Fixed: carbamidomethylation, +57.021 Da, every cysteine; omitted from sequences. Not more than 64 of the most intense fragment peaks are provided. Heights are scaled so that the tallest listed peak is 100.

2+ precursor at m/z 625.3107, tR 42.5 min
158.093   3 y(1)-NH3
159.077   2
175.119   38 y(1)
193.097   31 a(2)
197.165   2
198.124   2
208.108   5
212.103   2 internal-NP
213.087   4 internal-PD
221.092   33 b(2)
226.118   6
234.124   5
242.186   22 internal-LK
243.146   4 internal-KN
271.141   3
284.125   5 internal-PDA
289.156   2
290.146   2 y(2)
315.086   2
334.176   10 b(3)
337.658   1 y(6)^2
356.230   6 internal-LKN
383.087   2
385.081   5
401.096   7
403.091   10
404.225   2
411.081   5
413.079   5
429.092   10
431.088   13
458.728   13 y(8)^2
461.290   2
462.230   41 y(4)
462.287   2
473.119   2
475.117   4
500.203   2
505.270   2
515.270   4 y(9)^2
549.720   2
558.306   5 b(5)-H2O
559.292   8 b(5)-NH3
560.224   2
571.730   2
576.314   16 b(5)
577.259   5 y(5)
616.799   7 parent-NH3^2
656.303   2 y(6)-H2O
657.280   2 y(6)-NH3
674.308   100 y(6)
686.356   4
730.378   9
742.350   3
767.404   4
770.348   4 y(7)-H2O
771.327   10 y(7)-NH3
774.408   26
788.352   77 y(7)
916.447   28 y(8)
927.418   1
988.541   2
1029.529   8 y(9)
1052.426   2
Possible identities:
- GYLKNPDATDR	confident
Calculated mass: 1248.6099 Da
Explained intensity: 76%
Bond coverage: 8 of 10
Species: Ruegeria pomeroyi
Neutral mass: 1248.607 Da

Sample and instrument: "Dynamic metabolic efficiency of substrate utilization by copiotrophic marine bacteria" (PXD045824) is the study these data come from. The study's record names Alteromonas macleodii and Ruegeria pomeroyi DSS-3. Experimental condition: strain: DSS-3; material: cells; medium: acetate. Protein cleavage by trypsin. For these measurements the instrument was Orbitrap Fusion.